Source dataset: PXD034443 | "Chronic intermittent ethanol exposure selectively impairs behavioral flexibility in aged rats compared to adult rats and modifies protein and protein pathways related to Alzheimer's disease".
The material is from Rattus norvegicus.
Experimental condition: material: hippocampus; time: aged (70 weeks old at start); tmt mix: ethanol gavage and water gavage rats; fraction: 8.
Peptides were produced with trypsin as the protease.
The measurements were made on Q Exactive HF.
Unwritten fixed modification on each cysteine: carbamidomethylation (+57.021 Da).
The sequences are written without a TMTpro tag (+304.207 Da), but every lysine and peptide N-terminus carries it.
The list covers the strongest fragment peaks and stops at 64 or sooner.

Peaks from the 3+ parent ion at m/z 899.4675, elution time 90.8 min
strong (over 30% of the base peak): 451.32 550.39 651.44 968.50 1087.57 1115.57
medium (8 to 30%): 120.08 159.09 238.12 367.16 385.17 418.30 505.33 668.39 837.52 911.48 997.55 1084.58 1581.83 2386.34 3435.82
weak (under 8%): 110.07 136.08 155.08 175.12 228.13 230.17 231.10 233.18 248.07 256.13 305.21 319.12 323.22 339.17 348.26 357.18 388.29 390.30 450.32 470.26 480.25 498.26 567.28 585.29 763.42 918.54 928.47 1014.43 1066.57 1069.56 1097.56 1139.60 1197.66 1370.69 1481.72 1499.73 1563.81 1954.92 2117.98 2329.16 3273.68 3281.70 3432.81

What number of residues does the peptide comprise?
Number of residues: 18.

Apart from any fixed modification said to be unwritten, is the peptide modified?
Negative.

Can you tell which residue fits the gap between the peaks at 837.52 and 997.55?
For a gap of 160.03, the match is cysteine (C) with carbamidomethylation, with residue mass 160.03.

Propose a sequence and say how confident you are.
LSYQDGFPGTEISCWTVK
Confidence: 99%
Could also be: none

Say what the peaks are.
{"120.08": "Imm-F", "136.08": "Imm-Y", "155.08": "int. PG", "159.09": "Imm-W", "231.10": "int. TE", "238.12": "int. PGT-18", "248.07": "int. SC", "256.13": "int. PGT", "305.21": "whole tag", "385.17": "int. PGTE", "390.30": "a1", "418.30": "b1", "451.32": "y1", "498.26": "int. PGTEI", "505.33": "b2", "550.39": "y2", "585.29": "int. PGTEIS", "651.44": "y3", "668.39": "b3", "837.52": "y4", "911.48": "b5", "968.50": "b6", "997.55": "y5", "1066.57": "y6-18", "1084.58": "y6", "1087.57": "a7", "1097.56": "b7-18", "1115.57": "b7", "1197.66": "y7", "1370.69": "b10", "1481.72": "b11-18", "1499.73": "b11", "1563.81": "y11-18", "1581.83": "y11"}

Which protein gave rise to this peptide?
Inter alpha-trypsin inhibitor, heavy chain 4 (Itih4, F7EYF5), residues 915 to 932.